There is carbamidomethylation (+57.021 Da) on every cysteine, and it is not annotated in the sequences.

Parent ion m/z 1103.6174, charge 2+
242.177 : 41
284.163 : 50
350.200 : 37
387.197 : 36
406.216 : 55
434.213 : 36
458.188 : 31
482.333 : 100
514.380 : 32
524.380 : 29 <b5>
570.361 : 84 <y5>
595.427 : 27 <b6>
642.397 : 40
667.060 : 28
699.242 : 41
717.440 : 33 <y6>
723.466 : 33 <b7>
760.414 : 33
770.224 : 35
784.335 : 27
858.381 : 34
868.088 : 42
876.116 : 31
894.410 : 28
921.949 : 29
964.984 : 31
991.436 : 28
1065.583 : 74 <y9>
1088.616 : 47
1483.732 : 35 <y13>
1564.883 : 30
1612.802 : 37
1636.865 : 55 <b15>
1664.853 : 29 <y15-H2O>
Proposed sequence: LLALIAQGFDVSNFFPQVVK - highly likely, 90%
PTMs: none
Matched intensity: 29%
Backbone bonds with an ion: 6 of 19
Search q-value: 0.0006
Neutral mass: 2205.220 Da
Stretches of unproven order: L1-I5, G8-V11, S12-F14, P16-K20

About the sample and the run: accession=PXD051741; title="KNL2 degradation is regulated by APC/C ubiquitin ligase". Taxon: Arabidopsis thaliana. The study asks how the kinetochore protein KNL2 is degraded in Arabidopsis and tests the role of the APC/C ubiquitin ligase. Tagged KNL2 was affinity-purified from Arabidopsis suspension cells, and the co-purified proteins were identified by gel-based LC-MS/MS to find interaction partners, including ubiquitin-pathway proteins. The enzyme used for digestion was trypsin. Data acquired on maXis.